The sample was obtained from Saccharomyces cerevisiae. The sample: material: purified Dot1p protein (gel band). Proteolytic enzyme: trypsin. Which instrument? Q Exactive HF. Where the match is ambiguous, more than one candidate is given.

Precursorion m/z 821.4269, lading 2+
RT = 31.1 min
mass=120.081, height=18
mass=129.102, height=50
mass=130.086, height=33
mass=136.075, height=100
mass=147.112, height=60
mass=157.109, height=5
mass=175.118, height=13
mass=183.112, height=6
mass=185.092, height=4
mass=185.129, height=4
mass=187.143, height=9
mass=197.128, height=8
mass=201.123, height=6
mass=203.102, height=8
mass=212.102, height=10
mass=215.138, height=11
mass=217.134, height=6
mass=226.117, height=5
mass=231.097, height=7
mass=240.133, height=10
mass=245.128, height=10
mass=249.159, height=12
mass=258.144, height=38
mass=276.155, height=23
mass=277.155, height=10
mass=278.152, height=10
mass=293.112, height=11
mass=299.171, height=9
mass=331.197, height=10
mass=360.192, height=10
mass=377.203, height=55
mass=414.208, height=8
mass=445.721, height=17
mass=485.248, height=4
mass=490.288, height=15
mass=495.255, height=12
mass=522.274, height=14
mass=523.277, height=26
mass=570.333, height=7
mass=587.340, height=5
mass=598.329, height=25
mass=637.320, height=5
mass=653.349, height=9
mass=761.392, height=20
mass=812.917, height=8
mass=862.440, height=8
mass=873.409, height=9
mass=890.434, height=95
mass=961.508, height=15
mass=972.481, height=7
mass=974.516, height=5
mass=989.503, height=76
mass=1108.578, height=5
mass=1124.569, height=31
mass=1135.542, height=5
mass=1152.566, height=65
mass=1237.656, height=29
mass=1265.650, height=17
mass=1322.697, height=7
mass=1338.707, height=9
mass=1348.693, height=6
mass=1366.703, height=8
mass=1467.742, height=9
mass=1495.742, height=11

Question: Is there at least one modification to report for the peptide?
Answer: Negative.

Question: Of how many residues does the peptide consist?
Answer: It contains 13 residues.

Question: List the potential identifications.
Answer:
- RQEAIYEVYITEK (very strong)

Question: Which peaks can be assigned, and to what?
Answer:
- y1-H2O, 129.102
- y1-NH3, 130.086
- Y immonium, 136.075
- y1, 147.112
- internal-AI, 185.129
- internal-IT-CO, 187.143
- internal-IT-H2O, 197.128
- internal-TE-CO, 203.102
- internal-IT, 215.138
- internal-TE, 231.097
- internal-IY-CO, 249.159
- y2-H2O, 258.144
- y2, 276.155
- internal-IY, 277.155
- internal-YE, 293.112
- y3, 377.203
- b3, 414.208
- b7^2+, 445.721
- b4, 485.248
- y4, 490.288
- b8^2+, 495.255
- a5, 570.333
- b5, 598.329
- y5, 653.349
- b6, 761.392
- p-NH3^2+, 812.917
- a7, 862.440
- b7-NH3, 873.409
- b7, 890.434
- a8, 961.508
- b8-NH3, 972.481
- b8, 989.503
- a9, 1124.569
- b9-NH3, 1135.542
- b9, 1152.566
- a10, 1237.656
- b10, 1265.650
- a11, 1338.707
- b11-H2O, 1348.693
- b11, 1366.703
- y12-H2O, 1467.742
- b12, 1495.742

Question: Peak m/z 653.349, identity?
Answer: The ion observed at m/z 653.349 is y5. It represents the last 5 residues (YITEK), charge 1+.